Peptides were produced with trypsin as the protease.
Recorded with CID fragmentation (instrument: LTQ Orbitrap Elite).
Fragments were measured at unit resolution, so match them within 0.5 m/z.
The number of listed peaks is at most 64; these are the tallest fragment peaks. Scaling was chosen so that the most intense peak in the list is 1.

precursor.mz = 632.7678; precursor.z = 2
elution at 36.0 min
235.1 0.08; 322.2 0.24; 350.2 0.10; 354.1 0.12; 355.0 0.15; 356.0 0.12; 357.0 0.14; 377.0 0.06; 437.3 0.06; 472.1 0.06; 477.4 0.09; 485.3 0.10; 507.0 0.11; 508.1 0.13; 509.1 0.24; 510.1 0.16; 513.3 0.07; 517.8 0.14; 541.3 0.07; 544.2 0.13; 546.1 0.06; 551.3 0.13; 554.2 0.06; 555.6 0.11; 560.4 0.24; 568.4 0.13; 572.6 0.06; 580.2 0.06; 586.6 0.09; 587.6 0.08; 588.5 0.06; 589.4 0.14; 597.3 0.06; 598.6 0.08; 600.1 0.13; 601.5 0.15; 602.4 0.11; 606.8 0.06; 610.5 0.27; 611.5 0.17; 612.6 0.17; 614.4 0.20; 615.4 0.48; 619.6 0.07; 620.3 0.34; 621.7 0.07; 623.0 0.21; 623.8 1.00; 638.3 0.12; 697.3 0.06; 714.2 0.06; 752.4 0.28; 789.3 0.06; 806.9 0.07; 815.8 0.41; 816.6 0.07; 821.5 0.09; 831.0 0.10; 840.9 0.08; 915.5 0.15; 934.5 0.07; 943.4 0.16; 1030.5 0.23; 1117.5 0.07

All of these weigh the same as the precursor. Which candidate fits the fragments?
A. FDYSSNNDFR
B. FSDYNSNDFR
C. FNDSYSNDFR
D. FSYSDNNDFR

Chosen: B (FSDYNSNDFR).

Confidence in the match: almost certain
Assignments: 235.1 b2 | 322.2 y2 or a3 | 350.2 b3 | 437.3 y3 | 485.3 a4 | 513.3 b4 | 551.3 y4 | 620.3 y5-H2O | 623.8 precursor-H2O^2 | 638.3 y5 | 697.3 b6-NH3 | 714.2 b6 | 752.4 y6 | 915.5 y7 | 943.4 b8 | 1030.5 y8 | 1117.5 y9